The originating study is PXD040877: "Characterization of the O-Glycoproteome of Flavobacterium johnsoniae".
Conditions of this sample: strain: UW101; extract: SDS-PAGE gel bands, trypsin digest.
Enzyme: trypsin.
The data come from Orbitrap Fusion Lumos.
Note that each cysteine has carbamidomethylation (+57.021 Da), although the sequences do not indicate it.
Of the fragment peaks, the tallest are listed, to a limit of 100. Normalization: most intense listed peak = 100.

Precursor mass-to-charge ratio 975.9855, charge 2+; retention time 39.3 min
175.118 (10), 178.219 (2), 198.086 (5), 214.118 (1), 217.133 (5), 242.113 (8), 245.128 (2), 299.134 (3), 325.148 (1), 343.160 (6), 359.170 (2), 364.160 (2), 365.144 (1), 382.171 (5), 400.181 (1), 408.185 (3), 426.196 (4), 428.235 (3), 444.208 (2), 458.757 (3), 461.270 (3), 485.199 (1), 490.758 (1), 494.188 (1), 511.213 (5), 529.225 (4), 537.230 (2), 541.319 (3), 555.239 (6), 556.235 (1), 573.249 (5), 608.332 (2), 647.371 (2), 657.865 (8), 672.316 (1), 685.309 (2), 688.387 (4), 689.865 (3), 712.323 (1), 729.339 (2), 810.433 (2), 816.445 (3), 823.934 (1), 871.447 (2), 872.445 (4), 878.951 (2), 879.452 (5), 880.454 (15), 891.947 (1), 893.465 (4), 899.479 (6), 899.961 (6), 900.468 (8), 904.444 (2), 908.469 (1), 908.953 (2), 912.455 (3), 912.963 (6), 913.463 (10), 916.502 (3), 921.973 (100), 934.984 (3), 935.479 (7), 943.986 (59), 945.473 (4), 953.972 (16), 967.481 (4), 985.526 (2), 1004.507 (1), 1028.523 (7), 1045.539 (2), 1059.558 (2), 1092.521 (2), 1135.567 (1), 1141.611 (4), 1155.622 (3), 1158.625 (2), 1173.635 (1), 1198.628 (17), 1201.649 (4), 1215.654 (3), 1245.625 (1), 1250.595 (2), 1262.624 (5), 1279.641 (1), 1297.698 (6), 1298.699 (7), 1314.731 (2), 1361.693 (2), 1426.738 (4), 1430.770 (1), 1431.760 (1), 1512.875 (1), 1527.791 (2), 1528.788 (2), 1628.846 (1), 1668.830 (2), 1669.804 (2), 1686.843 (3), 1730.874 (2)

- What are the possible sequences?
  [+26.0157]-TNTTEVGLEM[+15.9949]QFLNRR
Chance of being right: 90%

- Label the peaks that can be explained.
  175.12: y1, 1279.64: y10, 689.87: y11++, 912.46: y15++, 242.11: b2, 343.16: b3, 444.21: b4, 573.25: b5, 672.32: b6, 729.34: b7, 428.24: y3-NH3, 541.32: y4-NH3, 688.39: y5-NH3, 816.45: y6-NH3, 916.50: y7-CH4SO, 1092.52: y8-NH3, 1215.65: y10-CH4SO, 1262.62: y10-NH3, 1361.69: y11-NH3, 657.87: y11-CH4SO++, 880.45: y15-CH4SO++, 325.15: b3-H2O, 426.20: b4-H2O, 555.24: b5-H2O, 214.12: a2, 943.99: parent-CH4SO++, 967.48: parent-NH3++, 912.96: y15++ isotope, 913.46: y15++ 2nd isotope

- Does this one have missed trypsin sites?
  Uncut after R15; total 1.